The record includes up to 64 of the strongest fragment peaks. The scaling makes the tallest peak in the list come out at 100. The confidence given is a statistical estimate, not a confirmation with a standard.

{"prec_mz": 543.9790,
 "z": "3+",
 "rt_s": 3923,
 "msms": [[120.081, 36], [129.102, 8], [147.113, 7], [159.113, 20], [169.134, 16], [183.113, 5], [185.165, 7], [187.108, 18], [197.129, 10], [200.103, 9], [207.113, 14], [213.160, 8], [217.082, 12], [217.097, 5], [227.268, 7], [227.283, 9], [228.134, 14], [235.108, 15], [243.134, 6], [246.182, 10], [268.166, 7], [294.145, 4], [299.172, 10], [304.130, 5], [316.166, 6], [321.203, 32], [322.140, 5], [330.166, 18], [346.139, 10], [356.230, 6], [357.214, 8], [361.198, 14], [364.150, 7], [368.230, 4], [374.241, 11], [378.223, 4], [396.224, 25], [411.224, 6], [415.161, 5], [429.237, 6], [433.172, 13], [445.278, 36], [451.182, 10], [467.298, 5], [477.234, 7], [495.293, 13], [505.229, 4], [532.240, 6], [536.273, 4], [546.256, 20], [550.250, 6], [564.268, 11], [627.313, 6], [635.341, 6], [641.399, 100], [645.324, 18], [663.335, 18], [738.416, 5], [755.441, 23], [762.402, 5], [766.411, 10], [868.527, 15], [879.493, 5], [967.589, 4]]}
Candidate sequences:
  VSFSELVLNPVAQVK	99%
Mods: none; Error: +0.9 ppm; Matched intensity: 83%; Backbone bonds with an ion: 10 of 14; Precursor neutral mass: 1628.915 Da; Cleavage: one end was not made by the enzyme; Order taken from the database: V1-S2, F3-E5, P10-V11
Peak identities:
120.081 → imm F
129.102 → y1-H2O
147.113 → y1
159.113 → a2
169.134 → internal PV-CO
185.165 → internal LV-CO
187.108 → b2
197.129 → internal PV
200.103 → internal AQ
207.113 → internal SF-CO
213.160 → internal LV
217.082 → internal SE
217.097 → internal SF-H2O
228.134 → internal LN
235.108 → internal SF
243.134 → internal EL
246.182 → y2
268.166 → internal PVA
299.172 → internal VAQ
304.130 → internal SFS-H2O
316.166 → b3-H2O
321.203 → y6++
322.140 → internal SFS
330.166 → internal SEL
346.139 → internal FSE-H2O
356.230 → y3-H2O
357.214 → y3-NH3
364.150 → internal FSE
374.241 → y3
378.223 → y7++
396.224 → internal PVAQ
429.237 → internal SELV
445.278 → y4
451.182 → internal SFSE
477.234 → internal FSEL
495.293 → internal PVAQV
532.240 → b5-H2O
550.250 → b5
635.341 → a6
641.399 → y6
645.324 → b6-H2O
663.335 → b6
738.416 → y7-NH3
755.441 → y7
762.402 → b7
868.527 → y8
967.589 → y9

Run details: Digestion of the proteins employed trypsin. Fragmentation was done with HCD.